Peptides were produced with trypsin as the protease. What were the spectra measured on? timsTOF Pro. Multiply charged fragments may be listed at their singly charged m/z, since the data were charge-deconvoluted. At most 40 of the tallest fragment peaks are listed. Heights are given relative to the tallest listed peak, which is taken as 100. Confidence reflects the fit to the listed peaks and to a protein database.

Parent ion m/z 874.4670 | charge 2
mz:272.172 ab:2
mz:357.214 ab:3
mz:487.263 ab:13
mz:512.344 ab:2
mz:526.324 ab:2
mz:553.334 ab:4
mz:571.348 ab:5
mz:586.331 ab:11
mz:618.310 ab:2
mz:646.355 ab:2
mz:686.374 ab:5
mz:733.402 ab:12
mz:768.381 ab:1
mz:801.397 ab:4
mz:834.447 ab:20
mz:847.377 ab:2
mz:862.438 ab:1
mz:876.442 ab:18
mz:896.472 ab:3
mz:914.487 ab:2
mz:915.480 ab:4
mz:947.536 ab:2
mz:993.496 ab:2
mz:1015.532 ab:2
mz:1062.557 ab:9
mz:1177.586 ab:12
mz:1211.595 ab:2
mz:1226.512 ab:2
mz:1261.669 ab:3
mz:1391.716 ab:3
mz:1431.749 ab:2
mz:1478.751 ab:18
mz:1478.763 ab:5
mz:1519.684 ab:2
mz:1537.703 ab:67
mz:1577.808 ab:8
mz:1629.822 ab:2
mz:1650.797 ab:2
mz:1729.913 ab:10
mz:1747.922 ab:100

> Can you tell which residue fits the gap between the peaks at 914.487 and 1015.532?
Gap of 101.045 observed, consistent with residue mass 101.048 for threonine (T).

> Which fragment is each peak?
272.172 (y2) | 357.214 (b4) | 487.263 (y5) | 553.334 (b5-H2O) | 571.348 (b5) | 586.331 (y6) | 686.374 (b6) | 733.402 (y7) | 801.397 (b7) | 834.447 (y8) | 896.472 (b8-H2O) | 914.487 (b8) | 947.536 (y9) | 1015.532 (b9) | 1062.557 (y10) | 1177.586 (y11) | 1261.669 (b11) | 1391.716 (y12) | 1478.751 (y13) | 1577.808 (y14) | 1747.922 (precursor)

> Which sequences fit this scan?
#1 GIVSK(hib)DDITFVSGAPR (confidence 90%)

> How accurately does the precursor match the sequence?
Referenced to the computed m/z of 874.4649, the error is +2.4 ppm.